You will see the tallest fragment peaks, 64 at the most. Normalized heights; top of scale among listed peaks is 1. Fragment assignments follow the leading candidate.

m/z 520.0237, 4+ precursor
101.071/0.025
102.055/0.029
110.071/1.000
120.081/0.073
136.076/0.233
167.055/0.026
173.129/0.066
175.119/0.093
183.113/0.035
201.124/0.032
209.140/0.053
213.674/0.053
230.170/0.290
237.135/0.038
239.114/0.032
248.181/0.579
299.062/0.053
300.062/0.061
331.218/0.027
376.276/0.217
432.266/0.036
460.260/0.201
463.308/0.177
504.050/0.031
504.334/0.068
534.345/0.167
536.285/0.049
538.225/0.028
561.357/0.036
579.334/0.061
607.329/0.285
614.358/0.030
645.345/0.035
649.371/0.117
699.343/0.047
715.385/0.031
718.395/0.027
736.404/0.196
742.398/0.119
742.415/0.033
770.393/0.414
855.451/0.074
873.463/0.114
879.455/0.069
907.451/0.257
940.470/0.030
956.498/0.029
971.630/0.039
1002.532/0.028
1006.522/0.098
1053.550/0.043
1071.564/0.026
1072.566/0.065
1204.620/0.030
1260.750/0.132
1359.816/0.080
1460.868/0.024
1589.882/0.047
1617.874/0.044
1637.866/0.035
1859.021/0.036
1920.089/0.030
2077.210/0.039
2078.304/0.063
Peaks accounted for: y1 (376.276); y2 (463.308); y3 (534.345); y4 (649.371); y5 (736.404); y6 (873.463); y8 (1071.564); y8^2+ (536.285); b1 (331.218); b2 (460.260); b3 (607.329); b4 (770.393); b5 (907.451); b6 (1006.522); b8 (1204.620); y5-H2O (718.395); y6-H2O (855.451); y7-H2O (956.498); y8-H2O (1053.550); y10-H2O^2+ (645.345); a2 (432.266); a3 (579.334); a4 (742.398); a5 (879.455); internal HV-CO (209.140); internal HV (237.135); internal TH (239.114); internal PTHSD (538.225); immonium E (102.055); immonium H (110.071); immonium F (120.081); immonium Y (136.076); tag ion (230.170)
Possible sequences:
1. [TMT6plex]-TEFYHVPTHSDASK[TMT6plex]: very strong, 99%
Modified residues: a TMT 6/10/11-plex tag on the N-terminus and a TMT 6/10/11-plex tag on K14; Precursor error: -1.2 ppm; Cleavages seen: 12 of 13; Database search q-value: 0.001; From protein: PDZ and LIM domain protein 5 (PDLIM5, Q96HC4); Protein positions: 248-261; Protein's organism: Homo sapiens; Measured neutral mass: 2076.066 Da; Specificity: one end was not made by the enzyme; Order not fixed by the main ion series: P7-T8

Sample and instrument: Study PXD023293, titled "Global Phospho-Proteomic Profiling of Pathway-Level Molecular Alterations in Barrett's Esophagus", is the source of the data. The sample is from Homo sapiens. Sample details: material: esophageal biopsy; multiplexed: Barrett's esophagus, paired adjacent normal and non-Barrett's control biopsies. Proteolytic enzyme: trypsin. Instrument = Q Exactive HF-X. The peak lists were processed by MaxQuant, which moves fragments of known charge to their 1+ m/z.